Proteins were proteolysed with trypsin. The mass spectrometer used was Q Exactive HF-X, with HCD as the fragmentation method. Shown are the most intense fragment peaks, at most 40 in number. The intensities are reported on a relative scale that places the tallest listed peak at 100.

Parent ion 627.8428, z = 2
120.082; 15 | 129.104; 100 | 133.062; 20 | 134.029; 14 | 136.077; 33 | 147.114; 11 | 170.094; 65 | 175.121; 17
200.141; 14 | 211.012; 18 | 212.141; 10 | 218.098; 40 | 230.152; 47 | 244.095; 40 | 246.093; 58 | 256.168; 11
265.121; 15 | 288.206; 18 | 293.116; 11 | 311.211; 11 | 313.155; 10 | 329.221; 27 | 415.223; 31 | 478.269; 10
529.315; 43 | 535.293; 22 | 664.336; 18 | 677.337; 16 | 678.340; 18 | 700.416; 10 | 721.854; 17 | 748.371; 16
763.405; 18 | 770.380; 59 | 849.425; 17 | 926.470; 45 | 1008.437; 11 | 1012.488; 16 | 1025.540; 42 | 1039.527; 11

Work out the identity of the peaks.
{"y(1) +K": 147.11, "y(4) +PFS": 478.27, "y(5) +G": 535.29, "y(6) +E": 664.34, "y(7) +V": 763.41, "y(8) +Y": 926.47, "y(9) +V": 1025.54, "b(2) +TK": 230.15, "b(3) +V": 329.22, "y(1)-H2O": 129.10, "b(2)-H2O": 212.14, "b(3)-H2O": 311.21, "immonium F": 120.08, "immonium Y": 136.08}

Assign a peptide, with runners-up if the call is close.
* TKVYVEGPFSK - probable
Probably mixed in: DQYTAGGLGDMK, charge 2, m/z 628.29; its peaks: b(2) 244.10, y(7) 677.34, y(8) 748.37, y(9) 849.43, y(10) 1012.49